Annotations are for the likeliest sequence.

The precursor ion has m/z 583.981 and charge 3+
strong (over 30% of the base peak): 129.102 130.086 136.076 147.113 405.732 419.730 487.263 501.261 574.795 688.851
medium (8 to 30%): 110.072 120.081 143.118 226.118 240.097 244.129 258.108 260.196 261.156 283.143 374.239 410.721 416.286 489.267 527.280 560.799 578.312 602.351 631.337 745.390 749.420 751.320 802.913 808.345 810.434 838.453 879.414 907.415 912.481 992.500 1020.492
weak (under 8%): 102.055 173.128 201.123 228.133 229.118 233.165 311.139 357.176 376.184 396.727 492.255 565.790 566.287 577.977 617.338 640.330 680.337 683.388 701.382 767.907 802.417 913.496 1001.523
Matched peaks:
- 147.113: y(1) +K
- 261.156: y(2) +N
- 374.239: y(3) +L
- 489.267: y(4) +D
- 602.351: y(5) +I
- 749.420: y(6) +F
- 912.481: y(7) +Y
- 767.907: y(12)++
- 487.263: b(4)
- 838.453: b(7) +ITH
- 419.730: b(7)++
- 1001.523: b(8) +Y
- 501.261: b(8)++
- 574.795: b(9)++ +F
- 631.337: b(10)++ +I
- 688.851: b(11)++ +D
- 745.390: b(12)++ +L
- 802.417: b(13)++ +N
- 129.102: y(1)-H2O
- 130.086: y(1)-NH3
- 244.129: y(2)-NH3
- 683.388: b(6)-H2O
- 410.721: b(7)-H2O++
- 492.255: b(8)-H2O++
- 565.790: b(9)-H2O++
- 566.287: b(9)-NH3++
- 680.337: b(11)-NH3++
- 577.977: precursor-H2O+++
- 201.123: int ID-CO
- 228.133: int LN
- 229.118: int ID
- 283.143: int YF-CO
- 311.139: int YF
- 376.184: int FID
- 110.072: imm. H
- 120.081: imm. F
- 136.076: imm. Y
- 578.312: precursor-H2O+++ M+1
Top hit: SKDRITHYFIDLNK
ID confidence: 0.99
Close rivals: none close
Molecular formula: C79H124N22O23; Calculated mass: 1748.9210 Da; Bond coverage: 9 of 13; From protein: Phytanoyl-CoA hydroxylase-interacting protein-like (PHYHIPL, Q96FC7); Position in protein: 76-89; Protein's organism: Homo sapiens; Neutral mass: 1748.921 Da; Residues whose order the peaks leave open: S1-K2, D3-R4, I5-H7

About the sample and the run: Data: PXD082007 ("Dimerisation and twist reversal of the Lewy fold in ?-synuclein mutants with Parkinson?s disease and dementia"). The sample is from Homo sapiens. Conditions of this sample: material: brain; extract: sarkosyl-insoluble fraction; clinical group: Parkinson's disease; method: label-free LC-MS/MS, Q Exactive Plus. Digested with trypsin. The method of fragmentation was HCD.